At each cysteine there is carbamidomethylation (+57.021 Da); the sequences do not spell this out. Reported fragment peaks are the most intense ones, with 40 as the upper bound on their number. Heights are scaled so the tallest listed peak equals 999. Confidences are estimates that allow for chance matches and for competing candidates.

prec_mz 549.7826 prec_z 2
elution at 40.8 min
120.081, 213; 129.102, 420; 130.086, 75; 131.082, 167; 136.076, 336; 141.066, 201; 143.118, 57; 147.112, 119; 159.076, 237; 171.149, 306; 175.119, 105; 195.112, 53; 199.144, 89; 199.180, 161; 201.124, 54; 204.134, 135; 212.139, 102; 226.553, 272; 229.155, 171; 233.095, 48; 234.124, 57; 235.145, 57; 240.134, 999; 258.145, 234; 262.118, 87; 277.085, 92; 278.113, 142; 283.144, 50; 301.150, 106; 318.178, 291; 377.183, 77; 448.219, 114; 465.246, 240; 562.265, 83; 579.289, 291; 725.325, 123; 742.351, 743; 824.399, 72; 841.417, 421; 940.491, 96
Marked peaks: 147.11 y1 | 204.13 y2 | 318.18 y3 | 465.25 y4 | 579.29 y5 | 742.35 y6 | 841.42 y7 | 940.49 y8 | 159.08 b2 | 258.15 b3 | 129.10 y1-H2O | 130.09 y1-NH3 | 301.15 y3-NH3 | 448.22 y4-NH3 | 562.27 y5-NH3 | 725.33 y6-NH3 | 824.40 y7-NH3 | 141.07 b2-H2O | 240.13 b3-H2O | 131.08 a2 | 171.15 int(VV-CO) | 199.14 int(VV) | 201.12 int(TV) | 234.12 int(NF-CO) | 262.12 int(NF) | 278.11 int(YN) | 377.18 int(VYN) | 120.08 immonium F | 136.08 immonium Y
Potential peptides:
1) GTVVYNFNGK: 99%
PTMs: none
Precursor mass error: +0.1 ppm
Share of listed intensity explained: 85%
Cleavages seen: 8 of 9
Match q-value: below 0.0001
Source protein: Methyl-accepting chemotaxis protein (Ferpe_0367, H9UAG4)
Position in protein: 239-248
Protein's organism: Fervidobacterium pennivorans
Precursor neutral mass: 1097.551 Da

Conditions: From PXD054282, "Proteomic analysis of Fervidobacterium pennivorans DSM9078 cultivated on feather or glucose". Material from Fervidobacterium pennivorans DSM 9078 was analysed. The study asks which enzymes the thermophilic anaerobe Fervidobacterium pennivorans DSM 9078 uses to degrade chicken feather keratin. Cells were grown with feather or glucose as the sole carbon source, and both the cellular proteome and the exoproteome were analysed by label-free shotgun proteomics. Recorded for this sample: strain: DSM 9078; genome: CP003260. Protease for the digest: trypsin. Recorded on Orbitrap Exploris 480.